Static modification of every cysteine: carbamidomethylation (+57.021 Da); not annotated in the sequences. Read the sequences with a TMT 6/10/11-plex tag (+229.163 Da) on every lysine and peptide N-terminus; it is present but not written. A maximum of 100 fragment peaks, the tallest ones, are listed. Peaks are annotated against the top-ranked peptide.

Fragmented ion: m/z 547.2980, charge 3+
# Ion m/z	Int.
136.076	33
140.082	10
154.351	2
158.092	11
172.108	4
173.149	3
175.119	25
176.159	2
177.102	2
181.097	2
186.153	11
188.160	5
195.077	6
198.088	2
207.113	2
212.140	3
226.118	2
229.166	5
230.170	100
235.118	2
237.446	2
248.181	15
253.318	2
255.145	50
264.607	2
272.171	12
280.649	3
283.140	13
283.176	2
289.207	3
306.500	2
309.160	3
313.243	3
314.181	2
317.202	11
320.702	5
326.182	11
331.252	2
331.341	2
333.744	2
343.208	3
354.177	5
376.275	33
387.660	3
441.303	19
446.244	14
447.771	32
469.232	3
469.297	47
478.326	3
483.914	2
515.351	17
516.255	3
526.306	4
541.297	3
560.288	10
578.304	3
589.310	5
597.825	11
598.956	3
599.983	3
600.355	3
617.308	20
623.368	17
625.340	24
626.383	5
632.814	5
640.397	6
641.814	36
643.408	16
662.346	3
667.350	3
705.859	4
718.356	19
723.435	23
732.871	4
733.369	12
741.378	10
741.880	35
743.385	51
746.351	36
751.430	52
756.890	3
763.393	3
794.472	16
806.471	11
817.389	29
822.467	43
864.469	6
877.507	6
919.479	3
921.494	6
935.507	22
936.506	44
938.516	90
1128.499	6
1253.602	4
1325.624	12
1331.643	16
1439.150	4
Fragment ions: 376.275: y1 +K, 447.771: y5++, 597.825: y8++ +NGE, 662.346: y9++ +E, 317.202: b1 +S, 446.244: b2 +E, 560.288: b3 +N, 617.308: b4 +G, 746.351: b5 +E, 817.389: b6 +A, 632.814: b9++ +YQR, 515.351: y2-NH3, 643.408: y3-NH3, 806.471: y4-NH3, 877.507: y5-NH3, 589.310: y8-NH3++, 289.207: a1, 718.356: a5, 541.297: precursor-H2O+++, 136.076: Y immonium, 230.170: cleaved tag
Proposed sequence: SENGEAYQRK
Posterior probability: 99%
Formula: C64[13C]8H116N18[15N]2O23 | Calculated monoisotopic mass: 1638.8731 Da | Error: -0.6 ppm | Bonds covered: 7 of 9 | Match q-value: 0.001 | Residues whose order the peaks leave open: Y7-R9

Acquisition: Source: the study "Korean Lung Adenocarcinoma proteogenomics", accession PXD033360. Taxon: Homo sapiens. Conditions of this sample: material: lung tissue; clinical group: never-smoker lung adenocarcinoma without EGFR or ALK alteration; extract: tryptic peptides, high-pH reversed-phase fraction, global proteome; fraction: 2. The digest was prepared with trypsin. Note that the data were acquired on Q Exactive with HCD fragmentation.